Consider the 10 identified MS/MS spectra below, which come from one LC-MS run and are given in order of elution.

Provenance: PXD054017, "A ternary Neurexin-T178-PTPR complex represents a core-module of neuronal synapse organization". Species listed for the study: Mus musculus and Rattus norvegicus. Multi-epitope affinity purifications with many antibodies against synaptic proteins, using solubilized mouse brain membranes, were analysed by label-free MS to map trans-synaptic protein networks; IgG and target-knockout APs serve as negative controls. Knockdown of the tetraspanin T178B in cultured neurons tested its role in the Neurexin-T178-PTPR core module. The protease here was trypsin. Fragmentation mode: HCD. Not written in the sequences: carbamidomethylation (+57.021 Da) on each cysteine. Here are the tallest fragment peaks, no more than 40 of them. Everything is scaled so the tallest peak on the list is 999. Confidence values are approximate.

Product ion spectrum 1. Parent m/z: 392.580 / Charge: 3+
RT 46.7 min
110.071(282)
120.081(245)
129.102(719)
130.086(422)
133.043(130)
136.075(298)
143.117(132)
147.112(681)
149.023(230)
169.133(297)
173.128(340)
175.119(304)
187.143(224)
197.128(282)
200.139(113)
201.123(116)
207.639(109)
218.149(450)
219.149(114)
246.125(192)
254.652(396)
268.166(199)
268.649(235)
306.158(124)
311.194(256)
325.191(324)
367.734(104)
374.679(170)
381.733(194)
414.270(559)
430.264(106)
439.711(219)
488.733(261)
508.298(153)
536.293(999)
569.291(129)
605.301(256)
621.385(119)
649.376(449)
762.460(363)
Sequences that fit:
  LREHLLPVAK (very strong)
Fragment assignments:
110.071: immonium H
129.102: y1-H2O
130.086: y1-NH3
147.112: y1
169.133: int. PV-CO
197.128: int. PV
200.139: y2-H2O
201.123: y2-NH3
207.639: y4++
218.149: y2
219.149: y2 isotope
268.166: int. PVA
268.649: b4++
325.191: b5++
381.733: b6++
414.270: y4
430.264: b7++
508.298: a4
536.293: b4
621.385: a5
649.376: b5
762.460: b6

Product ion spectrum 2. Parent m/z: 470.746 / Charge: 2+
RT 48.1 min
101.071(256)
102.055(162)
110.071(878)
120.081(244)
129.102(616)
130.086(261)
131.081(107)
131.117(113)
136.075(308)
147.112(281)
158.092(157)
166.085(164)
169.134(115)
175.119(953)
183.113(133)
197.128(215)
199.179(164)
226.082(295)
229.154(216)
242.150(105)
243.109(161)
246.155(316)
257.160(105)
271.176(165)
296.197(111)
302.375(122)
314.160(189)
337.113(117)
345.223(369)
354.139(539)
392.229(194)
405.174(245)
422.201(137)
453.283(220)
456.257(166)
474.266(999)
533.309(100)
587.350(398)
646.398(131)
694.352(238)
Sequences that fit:
  [-17.0265]-QNQIEVAR (very strong)
Fragment assignments:
101.071: immonium Q
102.055: immonium E
158.092: y1-NH3
175.119: y1
226.082: b2
242.150: int. QI
243.109: int. NQ
246.155: y2
337.113: b3-NH3
345.223: y3
354.139: b3
456.257: y4-H2O
474.266: y4
587.350: y5

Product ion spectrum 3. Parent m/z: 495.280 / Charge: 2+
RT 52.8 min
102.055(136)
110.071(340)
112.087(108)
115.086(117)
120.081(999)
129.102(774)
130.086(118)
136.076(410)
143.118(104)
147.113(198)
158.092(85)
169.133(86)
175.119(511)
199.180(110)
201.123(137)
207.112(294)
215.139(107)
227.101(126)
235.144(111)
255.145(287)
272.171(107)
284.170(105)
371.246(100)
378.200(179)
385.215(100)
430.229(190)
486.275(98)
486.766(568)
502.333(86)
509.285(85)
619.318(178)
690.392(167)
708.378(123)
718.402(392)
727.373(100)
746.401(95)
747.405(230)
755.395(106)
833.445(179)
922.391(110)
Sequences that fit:
  RDSLFVPR (very strong)
Fragment assignments:
112.087: immonium R-NH3
120.081: immonium F
158.092: y1-NH3
175.119: y1
201.123: int. SL
255.145: y2-NH3
272.171: y2
371.246: y3
486.275: p-H2O++
486.766: p-NH3++
619.318: b5
690.392: a6
718.402: b6
833.445: y7

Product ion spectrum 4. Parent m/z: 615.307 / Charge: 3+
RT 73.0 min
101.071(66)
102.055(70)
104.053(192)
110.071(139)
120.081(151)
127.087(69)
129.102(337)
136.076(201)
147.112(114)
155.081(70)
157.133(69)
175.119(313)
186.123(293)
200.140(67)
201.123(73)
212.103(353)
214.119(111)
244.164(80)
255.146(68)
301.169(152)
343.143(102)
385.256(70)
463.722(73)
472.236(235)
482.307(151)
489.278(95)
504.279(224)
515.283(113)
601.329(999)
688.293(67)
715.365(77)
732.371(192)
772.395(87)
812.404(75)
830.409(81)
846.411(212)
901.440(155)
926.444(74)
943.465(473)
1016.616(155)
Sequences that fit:
  AKEVSPMSAPNMPSIER (very strong)
Fragment assignments:
102.055: immonium E
104.053: immonium M
175.119: y1
200.140: b2
201.123: int. SI
212.103: int. PN
301.169: y5++
343.143: int. PNM
463.722: y8-NH3++
472.236: y8++
504.279: y4
515.283: b5
601.329: y5
732.371: y6
812.404: b8-H2O
830.409: b8
846.411: y7
901.440: b9
926.444: y8-NH3
943.465: y8

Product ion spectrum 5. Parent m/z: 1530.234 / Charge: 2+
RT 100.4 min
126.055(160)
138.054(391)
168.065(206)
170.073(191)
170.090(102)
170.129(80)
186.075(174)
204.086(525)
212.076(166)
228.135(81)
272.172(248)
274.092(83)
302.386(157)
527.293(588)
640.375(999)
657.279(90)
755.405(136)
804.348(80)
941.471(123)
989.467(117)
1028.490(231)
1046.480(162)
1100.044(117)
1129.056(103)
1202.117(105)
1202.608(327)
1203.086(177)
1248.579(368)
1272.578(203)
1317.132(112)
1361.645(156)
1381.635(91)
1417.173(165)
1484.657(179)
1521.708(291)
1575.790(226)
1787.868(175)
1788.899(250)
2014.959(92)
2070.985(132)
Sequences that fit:
  VQAENDFGKGPEPDTIIGYSGEDLPSAPR (very strong)
Fragment assignments:
228.135: b2
272.172: y2
527.293: y5
640.375: y6
657.279: b6
755.405: y7
804.348: b7
941.471: y9
989.467: b9
1028.490: y10
1046.480: b10
1100.044: y21++
1248.579: y12
1272.578: b12
1361.645: y13
1484.657: b14
1521.708: p-NH3++
1575.790: y15
1787.868: y17
1788.899: y17 isotope
2014.959: b19-NH3
2070.985: y20

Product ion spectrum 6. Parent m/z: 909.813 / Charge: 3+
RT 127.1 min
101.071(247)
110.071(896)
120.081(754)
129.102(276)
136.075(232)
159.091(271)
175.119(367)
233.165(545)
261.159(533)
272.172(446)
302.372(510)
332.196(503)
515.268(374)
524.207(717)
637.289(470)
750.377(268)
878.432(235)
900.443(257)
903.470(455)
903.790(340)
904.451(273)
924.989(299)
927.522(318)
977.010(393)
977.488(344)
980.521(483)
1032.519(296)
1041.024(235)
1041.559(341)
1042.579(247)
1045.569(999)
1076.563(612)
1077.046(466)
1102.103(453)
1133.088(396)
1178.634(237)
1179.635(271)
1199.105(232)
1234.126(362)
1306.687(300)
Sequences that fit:
  FLAMLAQWCTQAHSLTLQNLKPR (strong)
Fragment assignments:
101.071: immonium Q
110.071: immonium H
120.081: immonium F
159.091: immonium W
175.119: y1
233.165: a2
261.159: b2
272.172: y2
332.196: b3
977.010: y16++
1032.519: y17-NH3++
1041.024: y17++
1076.563: y18++
1133.088: y19++
1234.126: y21++

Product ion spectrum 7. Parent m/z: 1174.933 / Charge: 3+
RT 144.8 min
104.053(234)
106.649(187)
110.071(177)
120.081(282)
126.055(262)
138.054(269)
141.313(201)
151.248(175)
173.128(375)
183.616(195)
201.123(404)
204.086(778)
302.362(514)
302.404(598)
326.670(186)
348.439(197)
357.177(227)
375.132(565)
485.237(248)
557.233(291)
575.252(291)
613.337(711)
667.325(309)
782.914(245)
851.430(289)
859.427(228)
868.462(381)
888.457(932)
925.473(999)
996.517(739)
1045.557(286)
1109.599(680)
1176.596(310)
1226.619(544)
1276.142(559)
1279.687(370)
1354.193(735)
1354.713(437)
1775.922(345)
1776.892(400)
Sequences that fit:
  SLMDQLQGVVTNFGSGIPDFHAVLAGPGTPGNGLR (strong)
Fragment assignments:
104.053: immonium M
110.071: immonium H
120.081: immonium F
173.128: a2
201.123: b2
357.177: int. DQL
375.132: int. MDQ
485.237: int. DQLQ
557.233: b5-H2O
575.252: b5
613.337: y6
667.325: int. PDFHAV
851.430: y9-NH3
868.462: y9
888.457: y18++
925.473: y10
996.517: y11
1045.557: y22++
1109.599: y12
1226.619: y25++
1276.142: y26++
1279.687: y14
1354.193: y28++
1354.713: y28++ isotope
1775.922: y18

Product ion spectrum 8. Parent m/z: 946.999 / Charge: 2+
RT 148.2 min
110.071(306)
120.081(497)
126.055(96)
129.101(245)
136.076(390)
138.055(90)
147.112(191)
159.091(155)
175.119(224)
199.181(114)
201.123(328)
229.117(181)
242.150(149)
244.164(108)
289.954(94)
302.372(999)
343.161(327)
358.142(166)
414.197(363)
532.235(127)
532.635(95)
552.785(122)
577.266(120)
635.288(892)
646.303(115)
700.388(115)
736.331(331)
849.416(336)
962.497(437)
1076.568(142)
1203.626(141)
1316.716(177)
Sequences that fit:
  DLNAYLQLLLTPEMMK (very strong)
Fragment assignments:
129.101: y1-H2O
136.076: immonium Y
147.112: y1
201.123: a2
229.117: b2
242.150: int. LQ
343.161: b3
358.142: int. PEM
414.197: b4
577.266: b5
635.288: y5
736.331: y6
849.416: y7
962.497: y8
1203.626: y10
1316.716: y11

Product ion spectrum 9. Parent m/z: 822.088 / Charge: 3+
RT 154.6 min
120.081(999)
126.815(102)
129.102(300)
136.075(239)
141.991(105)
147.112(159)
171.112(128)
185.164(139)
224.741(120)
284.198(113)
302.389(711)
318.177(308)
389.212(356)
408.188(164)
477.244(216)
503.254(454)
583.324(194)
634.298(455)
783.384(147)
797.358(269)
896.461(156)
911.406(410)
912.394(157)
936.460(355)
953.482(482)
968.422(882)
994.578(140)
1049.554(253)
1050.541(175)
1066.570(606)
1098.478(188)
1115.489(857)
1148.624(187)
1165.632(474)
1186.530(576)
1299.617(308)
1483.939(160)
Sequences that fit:
  NGPGVMQVLGLVLAFGNYMNAGNK (very strong)
Fragment assignments:
120.081: immonium F
129.102: y1-H2O
136.075: immonium Y
147.112: y1
171.112: int. LG
284.198: int. LGL
318.177: y3
389.212: y4
408.188: b5-NH3
503.254: y5
634.298: y6
783.384: b8
797.358: y7
896.461: b9
911.406: y8
912.394: y8 isotope
936.460: b10-NH3
953.482: b10
968.422: y9
1049.554: b11-NH3
1050.541: b11-NH3 isotope
1066.570: b11
1098.478: y10-NH3
1115.489: y10
1148.624: b12-NH3
1165.632: b12
1186.530: y11
1299.617: y12

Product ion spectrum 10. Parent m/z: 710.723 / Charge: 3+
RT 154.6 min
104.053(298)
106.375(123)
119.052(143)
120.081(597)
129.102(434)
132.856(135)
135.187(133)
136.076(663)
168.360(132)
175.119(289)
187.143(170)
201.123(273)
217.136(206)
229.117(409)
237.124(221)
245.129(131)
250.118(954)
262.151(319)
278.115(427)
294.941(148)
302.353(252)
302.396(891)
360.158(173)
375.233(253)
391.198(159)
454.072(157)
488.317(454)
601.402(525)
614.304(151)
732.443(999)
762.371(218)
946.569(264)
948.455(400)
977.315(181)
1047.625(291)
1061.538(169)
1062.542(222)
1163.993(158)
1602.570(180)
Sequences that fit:
  NYLDLTVTYTTLMILLSR (very strong)
Fragment assignments:
104.053: immonium M
136.076: immonium Y
175.119: y1
201.123: int. TV
229.117: int. LD
245.129: y2-NH3
250.118: a2
262.151: y2
278.115: b2
375.233: y3
391.198: b3
488.317: y4
601.402: y5
732.443: y6
946.569: y8
1047.625: y9